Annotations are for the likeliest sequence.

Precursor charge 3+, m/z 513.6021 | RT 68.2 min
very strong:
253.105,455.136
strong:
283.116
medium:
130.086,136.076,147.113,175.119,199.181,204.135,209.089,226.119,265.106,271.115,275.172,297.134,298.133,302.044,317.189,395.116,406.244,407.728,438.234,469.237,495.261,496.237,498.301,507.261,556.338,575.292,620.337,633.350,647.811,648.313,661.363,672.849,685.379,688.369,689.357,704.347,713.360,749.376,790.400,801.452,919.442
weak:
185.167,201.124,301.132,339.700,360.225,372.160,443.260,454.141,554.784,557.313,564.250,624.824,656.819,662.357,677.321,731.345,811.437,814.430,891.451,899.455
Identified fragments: y1 +K 147.113, y3 +NV 360.225, y4 +M(ox) 507.261, y5 +L 620.337, y6 +E 749.376, y10++ 656.819, y11++ +L 713.360, b4 498.301, b5 +Y 661.363, b6 +Q(deam) 790.400, b7 +E 919.442, y1-NH3 130.086, y4-CH4SO 443.260, y7-CH4SO 814.430, y10-H2O++ 647.811, y10-NH3++ 648.313, y11-H2O++ 704.347, a2 199.181, a7 891.451, Imm-Y 136.076
Candidate sequences:
#1 LLRDYQ(deam)ELM(ox)NVK (confidence 0.99)
PTMs: deamidation on Q6 and oxidation on M9
Calculated mass: 1537.7810 Da
Precursor mass error: +2.2 ppm
Matched intensity: 27%
Bonds covered: 9 of 11
Measured neutral mass: 1537.784 Da
Order taken from the database: R3-D4, N10-V11

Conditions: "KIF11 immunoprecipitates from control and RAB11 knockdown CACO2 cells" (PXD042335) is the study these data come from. Sampled organism(s): Homo sapiens. Recorded for this sample: strain: Caco2; material: cell lysate immunoprecipitate. The peptides result from digestion with trypsin. Acquired on Q Exactive HF with HCD.